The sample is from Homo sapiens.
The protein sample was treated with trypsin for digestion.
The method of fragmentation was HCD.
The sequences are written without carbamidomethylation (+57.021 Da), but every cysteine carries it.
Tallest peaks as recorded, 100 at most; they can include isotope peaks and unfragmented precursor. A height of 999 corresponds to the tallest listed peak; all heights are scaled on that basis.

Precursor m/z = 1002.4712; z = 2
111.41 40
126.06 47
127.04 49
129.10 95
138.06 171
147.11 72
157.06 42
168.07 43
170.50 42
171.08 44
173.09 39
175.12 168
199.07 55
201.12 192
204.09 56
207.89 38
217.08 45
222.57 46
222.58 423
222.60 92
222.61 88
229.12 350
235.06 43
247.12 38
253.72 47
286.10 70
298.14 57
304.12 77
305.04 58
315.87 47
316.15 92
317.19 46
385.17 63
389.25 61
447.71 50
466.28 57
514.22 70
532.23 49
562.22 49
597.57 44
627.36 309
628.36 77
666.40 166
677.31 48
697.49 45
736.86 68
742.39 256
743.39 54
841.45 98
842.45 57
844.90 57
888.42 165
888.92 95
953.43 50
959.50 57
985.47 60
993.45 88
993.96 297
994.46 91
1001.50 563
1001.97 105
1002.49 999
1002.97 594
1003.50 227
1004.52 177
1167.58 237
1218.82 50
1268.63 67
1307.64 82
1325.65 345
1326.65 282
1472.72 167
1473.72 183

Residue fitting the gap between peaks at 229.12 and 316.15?
Here the gap is 87.03, a match for serine (S) with its residue mass of 87.03.

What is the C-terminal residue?
Lysine, K.

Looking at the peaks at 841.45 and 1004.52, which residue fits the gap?
A gap of 163.07 fits tyrosine (Y), residue mass 163.06.

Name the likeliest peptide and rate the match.
VESSEFGTYYVDHTNKK (confidence 0.99)

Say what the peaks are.
147.11	y_1+
389.25	y_3+
627.36	y_5+
742.39	y_6+
841.45	y_7+
1004.52	y_8+
1167.58	y_9+
1268.63	y_10+
1325.65	y_11+
1472.72	y_12+
736.86	y_12++
844.90	y_14++
888.42	y_15++
229.12	b_2+
316.15	b_3+
532.23	b_5+
129.10	y_1-H2O+
1307.64	y_11-H2O+
298.14	b_3-H2O+
385.17	b_4-H2O+
514.22	b_5-H2O+
201.12	a_2+
993.96	parent-NH3++
199.07	int ES-H2O
217.08	int ES
286.10	int ESS-H2O
304.12	int ESS
628.36	y_5+ isotope
743.39	y_6+ isotope
842.45	y_7+ isotope
888.92	y_15++ isotope
994.46	parent-NH3++ isotope
1326.65	y_11+ isotope
1473.72	y_12+ isotope

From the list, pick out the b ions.
b2, b3 and b5.

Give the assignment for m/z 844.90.
The peak at m/z 844.90 is y_14++: the last 14 residues (SEFGTYYVDHTNKK), charge 2+.

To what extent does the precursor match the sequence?
The theoretical m/z is 1002.4709, which gives an error of +0.3 ppm.

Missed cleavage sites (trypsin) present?
1 altogether: after K16.